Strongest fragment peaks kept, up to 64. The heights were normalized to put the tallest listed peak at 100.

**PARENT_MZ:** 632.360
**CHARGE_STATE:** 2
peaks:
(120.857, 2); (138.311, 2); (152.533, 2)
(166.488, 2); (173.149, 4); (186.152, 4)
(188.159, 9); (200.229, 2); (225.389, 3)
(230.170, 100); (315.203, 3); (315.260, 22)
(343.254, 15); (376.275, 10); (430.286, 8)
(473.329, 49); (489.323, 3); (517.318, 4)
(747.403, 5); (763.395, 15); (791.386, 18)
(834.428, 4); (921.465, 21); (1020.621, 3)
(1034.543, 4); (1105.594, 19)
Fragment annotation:
* 230.170 = cleaved tag
* 473.329 = y2
* 315.260 = a1
* 921.465 = y6
* 791.386 = b5
* 343.254 = b1
* 763.395 = a5
* 376.275 = y1
* 430.286 = b2
* 747.403 = y4
* 834.428 = y5
* 517.318 = b3
* 489.323 = a3
Matches:
1) [TMT6plex]-ISSNC[Carbamidomethyl]PK[TMT6plex] (very strong)
Mods: a TMT 6/10/11-plex tag on the N-terminus, carbamidomethylation on C5 and a TMT 6/10/11-plex tag on K7
Elemental formula: C48[13C]8H96N12[15N]2O16S
Share of listed intensity explained: 82%
Backbone bonds with an ion: 5 of 6
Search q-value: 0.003
Protein: Serine/threonine-protein kinase A-Raf (ARAF, P10398)
Position in protein: 534-540
Residues whose order the peaks leave open: N4-C5

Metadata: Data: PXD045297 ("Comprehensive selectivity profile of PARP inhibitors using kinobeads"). Source organism: Homo sapiens. Sample details: material: lysate mix of HEK293, K-562, HepG2 cells and placenta; method: kinobeads pull-down, TMT labelled. The sample was digested using trypsin.